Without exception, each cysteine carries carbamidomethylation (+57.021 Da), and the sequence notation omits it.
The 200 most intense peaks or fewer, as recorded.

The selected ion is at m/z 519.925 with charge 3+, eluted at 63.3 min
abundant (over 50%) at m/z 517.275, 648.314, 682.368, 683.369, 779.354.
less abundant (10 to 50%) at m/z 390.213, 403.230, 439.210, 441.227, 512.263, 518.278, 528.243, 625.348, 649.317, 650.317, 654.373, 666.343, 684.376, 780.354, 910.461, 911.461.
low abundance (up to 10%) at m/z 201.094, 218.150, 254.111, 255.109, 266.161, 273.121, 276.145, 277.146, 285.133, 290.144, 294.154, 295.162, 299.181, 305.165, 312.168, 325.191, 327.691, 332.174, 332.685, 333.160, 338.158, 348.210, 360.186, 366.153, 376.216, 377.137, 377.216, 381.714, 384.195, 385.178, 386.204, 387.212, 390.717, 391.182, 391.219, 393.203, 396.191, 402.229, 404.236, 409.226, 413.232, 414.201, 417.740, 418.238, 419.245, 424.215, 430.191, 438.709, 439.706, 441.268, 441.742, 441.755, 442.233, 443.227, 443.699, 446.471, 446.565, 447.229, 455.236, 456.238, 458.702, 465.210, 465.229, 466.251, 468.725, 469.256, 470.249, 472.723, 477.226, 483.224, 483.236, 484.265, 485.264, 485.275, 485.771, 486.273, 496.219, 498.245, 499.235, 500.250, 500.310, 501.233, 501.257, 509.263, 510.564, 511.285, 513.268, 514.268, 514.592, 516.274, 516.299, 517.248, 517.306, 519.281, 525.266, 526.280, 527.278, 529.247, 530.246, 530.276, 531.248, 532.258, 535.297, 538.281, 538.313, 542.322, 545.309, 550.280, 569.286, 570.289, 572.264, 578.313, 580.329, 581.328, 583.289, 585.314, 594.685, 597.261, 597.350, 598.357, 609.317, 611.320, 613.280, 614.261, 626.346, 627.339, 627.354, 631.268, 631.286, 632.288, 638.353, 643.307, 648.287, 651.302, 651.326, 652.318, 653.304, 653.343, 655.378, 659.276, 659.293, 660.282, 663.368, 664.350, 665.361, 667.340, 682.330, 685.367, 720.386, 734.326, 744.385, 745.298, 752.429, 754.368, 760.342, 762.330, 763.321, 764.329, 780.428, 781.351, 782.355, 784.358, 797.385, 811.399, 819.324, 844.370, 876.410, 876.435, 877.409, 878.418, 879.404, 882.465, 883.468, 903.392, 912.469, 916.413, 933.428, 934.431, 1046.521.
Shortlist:
1) GVHFALGPMMNIDR 99%
Matched intensity: 70%
Backbone bonds with an ion: 10 of 13
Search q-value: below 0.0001
Annotated peaks:
b7 682.368
y5 648.314
y4 517.275
y6 779.354
b7 isotope 683.369
y5 isotope 649.317
b5 512.263
y4 isotope 518.278
y5 2nd isotope 650.317
y6 isotope 780.354
b9 910.461
b6 625.348
a7 654.373
y3 403.230
b9 isotope 911.461
b4 441.227
b8++ 390.213
b7 2nd isotope 684.376
b6 isotope 626.346
y6 2nd isotope 781.351
y5-NH3 631.286
y7++ 438.709
y4-NH3 500.250
b3 294.154
a7 isotope 655.378
y7 876.410
y3 isotope 404.236
y4 2nd isotope 519.281
b5 isotope 513.268
a9 882.465
a6 597.350
y7 isotope 877.409
a4 413.232
b9 2nd isotope 912.469
y8 933.428
y5-NH3 isotope 632.288
a5 484.265
y6-NH3 762.330
HF internal 285.133
y8 isotope 934.431
y10-H2O++ 550.280
y7 2nd isotope 878.418
b7-H2O 664.350
b6 2nd isotope 627.354
y2 290.144
HFAL internal 469.256
y8-NH3 916.413
y5 3rd isotope 651.326
b3-H2O 276.145
b8++ isotope 390.717
y2-NH3 273.121
a9 isotope 883.468
a6 isotope 598.357
b7-H2O++ 332.685
y3-NH3 386.204
y9 1046.521
y7-NH3++ 430.191
a5 isotope 485.264
y8-NH3++ 458.702
y6 3rd isotope 782.355
b8++ 2nd isotope 391.219
b5 2nd isotope 514.268
a3 266.161
y4-NH3 isotope 501.257

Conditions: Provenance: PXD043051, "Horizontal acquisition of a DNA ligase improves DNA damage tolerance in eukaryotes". Sample organism: Adineta vaga. Recorded for this sample: material: whole animal soluble protein extract. Protease for the digest: trypsin. Instrument | timsTOF Pro.